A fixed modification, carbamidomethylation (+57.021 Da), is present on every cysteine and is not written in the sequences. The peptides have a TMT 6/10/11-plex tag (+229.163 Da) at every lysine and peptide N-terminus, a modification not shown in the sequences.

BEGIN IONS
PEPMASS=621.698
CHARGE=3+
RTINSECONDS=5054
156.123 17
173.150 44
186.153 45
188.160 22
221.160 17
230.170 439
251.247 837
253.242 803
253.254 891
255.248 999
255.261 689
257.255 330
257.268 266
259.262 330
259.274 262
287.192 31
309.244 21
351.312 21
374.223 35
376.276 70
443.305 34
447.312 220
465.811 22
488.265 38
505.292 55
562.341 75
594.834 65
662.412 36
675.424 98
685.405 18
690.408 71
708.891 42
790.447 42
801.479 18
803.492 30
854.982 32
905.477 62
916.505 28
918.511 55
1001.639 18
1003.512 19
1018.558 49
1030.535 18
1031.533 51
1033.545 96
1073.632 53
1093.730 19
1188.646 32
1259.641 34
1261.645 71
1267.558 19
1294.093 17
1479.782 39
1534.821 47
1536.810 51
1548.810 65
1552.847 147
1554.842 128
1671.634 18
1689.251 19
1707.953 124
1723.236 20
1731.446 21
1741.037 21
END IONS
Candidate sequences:
1) GSNKIDDIDAK - 0.90
Molecular formula: C72[13C]12H142N17[15N]3O26; Calculated mass: 1862.0718 Da; Intensity explained: 16%; Bonds covered: 10 of 10; From protein: Uncharacterized protein (MGAL_10B007857, A0A8B6DKJ4); Protein's organism: Mytilus galloprovincialis; Order not shown by the fragments: none
Annotation: {"y1 +K": 376.28, "y2 +A": 447.31, "y3 +D": 562.34, "y4 +I": 675.42, "y5 +D": 790.45, "y6 +D": 905.48, "y7 +I": 1018.56, "b1 +G": 287.19, "b2 +S": 374.22, "b3 +N": 488.27, "b6 +KID": 1073.63, "b7 +D": 1188.65, "b7^2": 594.83, "b9^2 +ID": 708.89, "whole tag": 230.17}

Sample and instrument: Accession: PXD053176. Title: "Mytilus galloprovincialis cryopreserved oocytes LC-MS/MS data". Organism: Mytilus galloprovincialis. Digestion: trypsin. The data come from LTQ Orbitrap Elite.